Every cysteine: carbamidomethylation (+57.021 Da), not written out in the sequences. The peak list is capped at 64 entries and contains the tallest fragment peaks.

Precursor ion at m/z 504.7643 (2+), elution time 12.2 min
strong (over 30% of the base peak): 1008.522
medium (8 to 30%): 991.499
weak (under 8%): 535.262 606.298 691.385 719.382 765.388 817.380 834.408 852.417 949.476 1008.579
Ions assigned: precursor+ = 1008.522, b8+ = 834.408, y8+ = 852.417, b6+ = 606.298, b5+ = 535.262, a7+ = 691.385, y7+ = 765.388, b7+ = 719.382, b8-NH3+ = 817.380
Proposed peptides:
#1 RSAYGALDR, probability 90%
Modified residues: none
Elemental formula: C42H69N15O14
Theoretical neutral mass: 1007.5148 Da
From protein: Stalk cross-band protein StpA (stpA, A0A0H3CCF8)
Residues: 163-171
Organism: Caulobacter vibrioides
Measured neutral mass: 1007.514 Da
Stretches of unproven order: A3-G5

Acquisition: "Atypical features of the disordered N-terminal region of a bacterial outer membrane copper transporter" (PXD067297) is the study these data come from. Source species: Caulobacter vibrioides NA1000. The proteins were cleaved with trypsin. Data were collected on timsTOF Pro.